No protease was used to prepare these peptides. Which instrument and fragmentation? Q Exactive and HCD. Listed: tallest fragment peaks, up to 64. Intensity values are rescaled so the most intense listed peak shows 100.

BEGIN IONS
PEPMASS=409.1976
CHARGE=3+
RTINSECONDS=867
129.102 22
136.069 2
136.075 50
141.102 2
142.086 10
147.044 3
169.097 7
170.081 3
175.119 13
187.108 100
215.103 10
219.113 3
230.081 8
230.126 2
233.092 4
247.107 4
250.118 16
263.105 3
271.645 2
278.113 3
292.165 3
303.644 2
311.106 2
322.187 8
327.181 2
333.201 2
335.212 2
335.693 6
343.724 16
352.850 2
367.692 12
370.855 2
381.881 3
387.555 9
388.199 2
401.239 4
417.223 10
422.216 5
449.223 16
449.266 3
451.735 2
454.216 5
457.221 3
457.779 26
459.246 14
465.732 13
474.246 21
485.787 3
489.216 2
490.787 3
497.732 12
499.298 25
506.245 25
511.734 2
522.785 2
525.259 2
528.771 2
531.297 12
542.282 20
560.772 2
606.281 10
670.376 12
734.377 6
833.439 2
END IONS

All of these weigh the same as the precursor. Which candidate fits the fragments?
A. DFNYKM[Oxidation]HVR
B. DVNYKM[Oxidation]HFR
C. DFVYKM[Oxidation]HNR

Option B: DVNYKM[Oxidation]HFR. Matches (b and y ions) = 2 for A, 11 for B and 2 for C.

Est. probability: 0.99
Peaks accounted for: a2 (187.108) | Y immonium (136.075) | y7++ (506.245) | y7-CH4SO++ (474.246) | y4-CH4SO (542.282) | NY-CO internal (250.118) | y6++ (449.223) | y3 (459.246) | y1 (175.119) | y5-CH4SO (670.376) | y5++ (367.692) | y7-NH3++ (497.732) | y4 (606.281) | y6-CH4SO++ (417.223) | b2 (215.103) | y2 (322.187) | y5 (734.377) | y5-CH4SO++ (335.693) | NY internal (278.113) | YK internal (292.165) | y4++ (303.644) | y6-CH4SO (833.439) | y8+++ (370.855) | y3++ (230.126) | y4-CH4SO++ (271.645)